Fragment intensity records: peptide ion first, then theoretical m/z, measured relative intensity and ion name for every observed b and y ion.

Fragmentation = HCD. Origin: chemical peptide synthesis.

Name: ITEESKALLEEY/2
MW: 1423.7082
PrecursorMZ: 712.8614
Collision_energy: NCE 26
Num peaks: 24
182.081 100 y1
215.139 84 b2
311.124 40 y2
344.182 7 b3
440.166 22 y3
473.224 15 b4
493.282 9 b9++
553.250 22 y4
557.803 27 b10++
560.256 7 b5
605.796 6 y10++
622.324 48 b11++
656.319 10 y11++
688.351 11 b6
759.388 27 b7
865.467 12 y7
872.472 73 b8
952.499 35 y8
985.556 79 b9
1081.541 43 y9
1114.599 96 b10
1210.584 100 y10
1243.642 50 b11
1311.631 43 y11

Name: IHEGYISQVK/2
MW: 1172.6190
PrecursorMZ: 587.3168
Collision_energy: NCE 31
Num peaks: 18
147.113 14 y1
246.181 8 y2
251.150 67 b2
374.240 3 y3
380.193 21 b3
437.214 3 b4
461.272 14 y4
530.775 100 y9++
574.356 7 y5
600.278 8 b5
713.362 7 b6
737.419 3 y6
794.441 36 y7
800.394 1 b7
923.483 77 y8
928.452 5 b8
1027.521 4 b9
1060.542 3 y9

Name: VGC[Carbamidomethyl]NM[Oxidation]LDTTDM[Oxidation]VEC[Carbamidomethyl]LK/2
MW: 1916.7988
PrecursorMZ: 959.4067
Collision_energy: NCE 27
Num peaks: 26
147.113 10 y1
260.197 17 y2
317.128 18 b3
420.228 39 y3
431.171 12 b4
549.270 40 y4
578.206 17 b5
648.339 11 y5
691.290 14 b6
795.374 17 y6
801.346 17 y13++
806.317 30 b7
881.362 15 y14++
907.365 3 b8
909.872 26 y15++
910.401 29 y7
1008.412 3 b9
1011.449 35 y8
1112.496 55 y9
1123.439 4 b10
1227.523 100 y10
1270.475 3 b11
1340.607 62 y11
1487.643 14 y12
1498.586 5 b13
1601.686 9 y13